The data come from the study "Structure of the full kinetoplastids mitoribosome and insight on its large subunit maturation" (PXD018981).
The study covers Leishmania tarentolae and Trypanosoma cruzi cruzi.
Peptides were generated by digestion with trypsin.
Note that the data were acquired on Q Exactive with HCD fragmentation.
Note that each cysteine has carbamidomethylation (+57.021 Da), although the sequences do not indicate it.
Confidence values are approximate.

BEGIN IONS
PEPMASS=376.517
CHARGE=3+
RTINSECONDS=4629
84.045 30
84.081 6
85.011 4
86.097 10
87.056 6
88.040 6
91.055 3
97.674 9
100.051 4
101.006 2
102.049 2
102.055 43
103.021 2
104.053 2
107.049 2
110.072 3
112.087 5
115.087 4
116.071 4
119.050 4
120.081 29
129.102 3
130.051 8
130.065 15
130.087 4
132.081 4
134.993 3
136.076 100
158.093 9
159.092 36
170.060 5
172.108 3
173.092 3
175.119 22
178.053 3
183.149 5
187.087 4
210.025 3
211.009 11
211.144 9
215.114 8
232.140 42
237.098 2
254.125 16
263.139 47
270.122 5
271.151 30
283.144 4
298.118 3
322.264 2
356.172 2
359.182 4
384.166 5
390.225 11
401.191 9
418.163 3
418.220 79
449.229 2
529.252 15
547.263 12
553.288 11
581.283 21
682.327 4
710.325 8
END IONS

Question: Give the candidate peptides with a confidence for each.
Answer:
  NRFYEWGR (0.99)

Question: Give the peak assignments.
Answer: immonium Y at 136.076 | b3 at 418.220 | immonium E at 102.055 | y2 at 232.140 | immonium W at 159.092 | b2 at 271.151 | immonium E-H2O at 84.045 | immonium F at 120.081 | y1 at 175.119 | b4 at 581.283 | b2-NH3 at 254.125 | y4-H2O at 529.252 | y4 at 547.263 | a4 at 553.288 | a3 at 390.225 | b3-NH3 at 401.191 | y1-NH3 at 158.093 | b5 at 710.325 | y2-NH3 at 215.114 | a1 at 87.056 | immonium R-NH3 at 112.087 | a5 at 682.327

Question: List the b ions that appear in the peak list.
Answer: b2, b3, b4 and b5.